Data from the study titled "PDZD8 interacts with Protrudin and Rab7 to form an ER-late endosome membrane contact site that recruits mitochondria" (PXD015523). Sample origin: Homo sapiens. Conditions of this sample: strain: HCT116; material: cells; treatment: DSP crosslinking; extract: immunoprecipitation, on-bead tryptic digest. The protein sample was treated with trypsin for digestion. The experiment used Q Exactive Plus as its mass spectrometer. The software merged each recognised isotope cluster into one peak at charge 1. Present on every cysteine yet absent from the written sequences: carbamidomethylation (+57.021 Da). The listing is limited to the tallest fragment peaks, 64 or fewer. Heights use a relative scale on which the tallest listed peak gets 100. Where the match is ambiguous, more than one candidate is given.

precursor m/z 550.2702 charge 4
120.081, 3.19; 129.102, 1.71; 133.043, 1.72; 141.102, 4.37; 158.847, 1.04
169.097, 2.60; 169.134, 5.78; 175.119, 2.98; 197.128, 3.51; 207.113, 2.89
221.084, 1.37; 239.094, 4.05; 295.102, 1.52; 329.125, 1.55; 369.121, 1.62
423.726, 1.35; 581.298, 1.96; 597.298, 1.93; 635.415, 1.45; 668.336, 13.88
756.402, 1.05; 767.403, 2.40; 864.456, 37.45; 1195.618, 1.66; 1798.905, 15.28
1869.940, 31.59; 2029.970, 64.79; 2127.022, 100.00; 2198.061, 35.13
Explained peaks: y(1) (175.119) | y(15)³⁺ (581.298) | y(16) (1798.905) | y(17) (1869.940) | y(18) (2029.970) | y(19) (2127.022) | b(2) (169.097) | b(3) (329.125) | a(2) (141.102) | parent (2198.061) | C(cam) immonium (133.043)
Putative peptide: APCAGPSREEELAAVREAER
Reliability: 0.90
Alternative assignments: n/a
Molecular formula: C89H148N30O33S; Calculated mass: 2197.0546 Da; Mass error: -1.3 ppm; Matched intensity: 75%; Cleavages seen: 6 of 19; From protein: Multiple myeloma tumor-associated protein 2 (MMTAG2, Q9BU76); Position in protein: 56-75